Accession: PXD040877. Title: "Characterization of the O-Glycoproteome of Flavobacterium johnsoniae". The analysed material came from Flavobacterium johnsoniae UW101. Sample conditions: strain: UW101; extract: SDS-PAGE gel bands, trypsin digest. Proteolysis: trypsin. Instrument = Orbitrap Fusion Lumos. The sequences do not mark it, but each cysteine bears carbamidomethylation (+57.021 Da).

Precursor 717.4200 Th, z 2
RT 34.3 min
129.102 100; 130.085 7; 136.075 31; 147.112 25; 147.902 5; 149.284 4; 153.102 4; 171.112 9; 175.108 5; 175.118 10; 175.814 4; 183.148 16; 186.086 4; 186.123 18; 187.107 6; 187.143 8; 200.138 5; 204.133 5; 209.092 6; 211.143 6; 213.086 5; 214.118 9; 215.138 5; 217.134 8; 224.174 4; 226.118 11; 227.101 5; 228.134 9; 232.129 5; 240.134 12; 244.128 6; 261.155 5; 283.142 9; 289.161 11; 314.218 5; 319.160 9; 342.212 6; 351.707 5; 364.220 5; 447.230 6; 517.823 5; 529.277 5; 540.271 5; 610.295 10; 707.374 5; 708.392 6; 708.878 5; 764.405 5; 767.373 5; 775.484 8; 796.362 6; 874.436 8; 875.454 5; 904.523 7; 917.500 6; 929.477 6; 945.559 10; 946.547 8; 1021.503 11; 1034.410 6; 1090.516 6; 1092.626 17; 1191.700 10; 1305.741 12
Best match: KNVFSVLEEKIK - 99%
Modified residues: none
Formula: C66H112N16O19
Error: -2.5 ppm
Matched intensity: 35%
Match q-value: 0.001
Taxon: Flavobacterium johnsoniae
Order taken from the database: S5-E8, E9-I11
Assignments: y1-H2O+ at 129.102; y1+ at 147.112; y9+ at 1092.626; y11+ at 1305.741; b2-NH3+ at 226.118; y8+ at 945.559; y10+ at 1191.700; y1-NH3+ at 130.085; b3+ at 342.212; b8+ at 917.500; a3+ at 314.218